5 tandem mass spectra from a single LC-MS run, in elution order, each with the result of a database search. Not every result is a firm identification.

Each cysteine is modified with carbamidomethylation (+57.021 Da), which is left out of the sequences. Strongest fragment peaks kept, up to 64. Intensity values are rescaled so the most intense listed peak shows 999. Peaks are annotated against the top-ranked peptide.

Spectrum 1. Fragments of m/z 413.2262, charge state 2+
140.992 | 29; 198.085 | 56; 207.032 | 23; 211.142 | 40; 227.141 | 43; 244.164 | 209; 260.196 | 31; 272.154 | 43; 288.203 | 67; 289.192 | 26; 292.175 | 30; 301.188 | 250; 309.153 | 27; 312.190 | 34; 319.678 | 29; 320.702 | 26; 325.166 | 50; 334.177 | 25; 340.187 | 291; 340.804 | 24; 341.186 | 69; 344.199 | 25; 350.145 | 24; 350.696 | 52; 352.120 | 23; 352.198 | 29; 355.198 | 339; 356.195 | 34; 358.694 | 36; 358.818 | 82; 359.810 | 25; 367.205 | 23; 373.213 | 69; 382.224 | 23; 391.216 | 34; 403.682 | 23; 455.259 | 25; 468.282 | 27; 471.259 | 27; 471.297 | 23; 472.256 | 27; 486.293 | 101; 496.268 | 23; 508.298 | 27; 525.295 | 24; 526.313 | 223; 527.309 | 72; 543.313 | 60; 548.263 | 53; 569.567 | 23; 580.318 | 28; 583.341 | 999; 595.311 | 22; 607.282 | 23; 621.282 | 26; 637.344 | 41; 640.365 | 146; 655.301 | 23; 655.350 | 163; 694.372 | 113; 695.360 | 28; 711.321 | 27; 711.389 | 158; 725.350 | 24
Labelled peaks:
244.16  y2+ +PK
373.21  y3+ +E
486.29  y4+ +L
583.34  y5+ +P
292.18  y5++
227.14  y2-NH3+
355.20  y3-H2O+
468.28  y4-H2O+
340.19  y6-H2O++
211.14  int PL
Match: QNPLEPK
Estimated confidence: 90%
Theoretical neutral mass: 824.4392 Da; Matched intensity: 45%; Cleavages seen: 4 of 6; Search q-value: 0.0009; Stretches of unproven order: Q1-N2, P6-K7

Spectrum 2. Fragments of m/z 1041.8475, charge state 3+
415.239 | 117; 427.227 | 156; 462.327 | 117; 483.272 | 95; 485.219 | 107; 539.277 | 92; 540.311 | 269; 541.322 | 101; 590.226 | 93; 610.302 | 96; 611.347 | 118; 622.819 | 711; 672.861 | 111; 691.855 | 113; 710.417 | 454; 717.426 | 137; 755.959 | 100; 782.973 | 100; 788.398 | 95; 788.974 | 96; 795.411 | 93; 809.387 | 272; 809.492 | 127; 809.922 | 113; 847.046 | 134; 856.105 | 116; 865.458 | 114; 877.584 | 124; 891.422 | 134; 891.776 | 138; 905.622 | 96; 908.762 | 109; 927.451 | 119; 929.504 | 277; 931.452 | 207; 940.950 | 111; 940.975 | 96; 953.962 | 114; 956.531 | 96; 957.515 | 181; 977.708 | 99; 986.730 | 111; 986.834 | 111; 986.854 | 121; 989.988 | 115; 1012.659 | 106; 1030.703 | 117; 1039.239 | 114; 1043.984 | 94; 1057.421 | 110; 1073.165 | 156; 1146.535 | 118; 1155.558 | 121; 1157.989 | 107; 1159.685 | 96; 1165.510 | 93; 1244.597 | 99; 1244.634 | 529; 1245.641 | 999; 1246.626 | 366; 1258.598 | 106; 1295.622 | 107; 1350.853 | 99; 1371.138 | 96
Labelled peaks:
929.50  y8+
1244.63  y11+ +PAM(+15.99)
622.82  y11++
427.23  b4+
540.31  b5+ +I
611.35  b6+ +A
710.42  b7+ +V
809.49  b8+ +V
956.53  b9+ +M(+15.99)
809.39  y15-NH3++
Match: NIAQIAVVM(+15.99)GSCTAGGAYVPAM(+15.99)ADENIIVR
Estimated confidence: 90%
Theoretical neutral mass: 3122.5199 Da; Matched intensity: 29%; Cleavages seen: 8 of 29; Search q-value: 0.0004; Stretches of unproven order: N1-Q4, G10-V19, P20-M22, A23-R30

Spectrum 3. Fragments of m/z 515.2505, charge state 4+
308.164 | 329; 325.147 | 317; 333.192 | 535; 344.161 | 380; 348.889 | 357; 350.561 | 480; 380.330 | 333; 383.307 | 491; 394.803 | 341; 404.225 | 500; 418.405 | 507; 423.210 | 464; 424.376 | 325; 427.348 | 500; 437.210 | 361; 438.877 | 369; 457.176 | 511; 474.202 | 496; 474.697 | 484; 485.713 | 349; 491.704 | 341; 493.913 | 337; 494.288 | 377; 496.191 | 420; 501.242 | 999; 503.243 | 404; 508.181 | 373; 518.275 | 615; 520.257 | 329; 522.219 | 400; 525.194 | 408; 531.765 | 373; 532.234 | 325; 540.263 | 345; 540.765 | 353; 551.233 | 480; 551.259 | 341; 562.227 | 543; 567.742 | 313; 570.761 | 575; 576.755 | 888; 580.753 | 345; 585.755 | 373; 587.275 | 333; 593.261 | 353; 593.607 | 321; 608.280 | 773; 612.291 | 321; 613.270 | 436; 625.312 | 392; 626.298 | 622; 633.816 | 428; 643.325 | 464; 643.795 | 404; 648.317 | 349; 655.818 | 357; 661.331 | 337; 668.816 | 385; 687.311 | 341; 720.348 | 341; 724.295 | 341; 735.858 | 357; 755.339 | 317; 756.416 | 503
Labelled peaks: no ion series assigned
Match: no peptide assigned

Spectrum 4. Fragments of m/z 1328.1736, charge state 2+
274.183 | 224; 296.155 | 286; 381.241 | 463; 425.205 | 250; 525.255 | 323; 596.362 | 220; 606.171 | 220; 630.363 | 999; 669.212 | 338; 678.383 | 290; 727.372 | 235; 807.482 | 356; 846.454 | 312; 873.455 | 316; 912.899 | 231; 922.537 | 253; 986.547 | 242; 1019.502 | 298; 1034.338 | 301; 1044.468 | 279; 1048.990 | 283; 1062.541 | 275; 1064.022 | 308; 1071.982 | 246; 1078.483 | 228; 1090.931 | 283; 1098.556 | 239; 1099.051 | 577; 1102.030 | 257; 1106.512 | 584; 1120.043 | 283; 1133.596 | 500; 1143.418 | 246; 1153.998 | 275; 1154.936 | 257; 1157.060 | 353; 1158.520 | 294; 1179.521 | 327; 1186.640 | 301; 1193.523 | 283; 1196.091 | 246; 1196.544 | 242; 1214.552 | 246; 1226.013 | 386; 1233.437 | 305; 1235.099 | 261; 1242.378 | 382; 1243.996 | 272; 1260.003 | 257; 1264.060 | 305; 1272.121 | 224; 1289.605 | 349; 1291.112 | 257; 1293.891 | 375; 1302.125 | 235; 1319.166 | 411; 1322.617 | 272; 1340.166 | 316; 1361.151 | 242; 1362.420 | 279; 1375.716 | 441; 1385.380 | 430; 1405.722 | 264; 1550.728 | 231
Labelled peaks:
274.18  y2+ +VR
807.48  y7+
1098.56  y20++
630.36  b6+
873.46  b9+ +GGE
986.55  b10+ +L
1133.60  b11+ +F
296.16  b3-NH3+
727.37  b8-NH3+
1319.17  parent-H2O++
1099.05  y20++ iso1
Match: NVVFGLGGELFLWDGEDSSFLVVR
Estimated confidence: 90%
Theoretical neutral mass: 2654.3381 Da; Matched intensity: 22%; Cleavages seen: 7 of 23; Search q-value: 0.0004; Stretches of unproven order: N1-F4, G5-L6, G7-E9, L12-D17, S18-V22, V23-R24

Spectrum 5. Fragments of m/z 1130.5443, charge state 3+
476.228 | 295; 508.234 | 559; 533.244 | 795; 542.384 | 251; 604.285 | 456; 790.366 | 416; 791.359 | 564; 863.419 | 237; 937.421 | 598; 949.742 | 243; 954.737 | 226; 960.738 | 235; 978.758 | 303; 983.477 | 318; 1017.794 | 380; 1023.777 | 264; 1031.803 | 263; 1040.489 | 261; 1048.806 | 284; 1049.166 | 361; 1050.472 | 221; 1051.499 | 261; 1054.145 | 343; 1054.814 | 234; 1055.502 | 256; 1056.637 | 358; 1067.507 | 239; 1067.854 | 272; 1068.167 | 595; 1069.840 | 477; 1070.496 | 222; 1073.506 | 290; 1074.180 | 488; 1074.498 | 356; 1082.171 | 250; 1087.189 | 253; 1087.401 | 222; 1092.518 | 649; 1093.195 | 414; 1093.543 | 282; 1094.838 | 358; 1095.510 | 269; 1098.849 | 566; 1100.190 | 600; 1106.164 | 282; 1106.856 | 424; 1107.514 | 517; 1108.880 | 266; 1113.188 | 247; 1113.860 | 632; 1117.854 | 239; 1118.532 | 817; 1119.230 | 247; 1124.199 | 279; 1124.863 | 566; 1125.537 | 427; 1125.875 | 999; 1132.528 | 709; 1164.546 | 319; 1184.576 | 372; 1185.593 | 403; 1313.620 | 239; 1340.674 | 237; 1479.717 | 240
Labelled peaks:
476.23  y3+ +WDR
533.24  y4+ +G
604.29  y5+ +A
790.37  y6+ +W
937.42  y7+ +F
1164.55  y9+ +NL
1479.72  y12+ +PAF
1340.67  y23++
1106.86  y29+++
508.23  b5+
1184.58  b11+
1313.62  b12+ +E
1124.86  parent-NH3+++
Match: ATYATSDFTLLELNNAANPAFNLFWAGWDR
Estimated confidence: 90%
Theoretical neutral mass: 3388.6153 Da; Matched intensity: 23%; Cleavages seen: 12 of 29; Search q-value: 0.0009; Stretches of unproven order: T2-T5, S6-D7, F8-L11, L13-N18, P19-F21, N22-L23, W28-R30

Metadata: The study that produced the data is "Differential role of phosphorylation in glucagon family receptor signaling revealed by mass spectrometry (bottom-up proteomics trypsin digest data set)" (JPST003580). The sample was obtained from Homo sapiens. Experimental condition: strain: FreeStyle 293-F; material: cells; treatment: GIP (1-42); dose: 1 µM; time: 10 min. The peptides come from proteins digested with trypsin.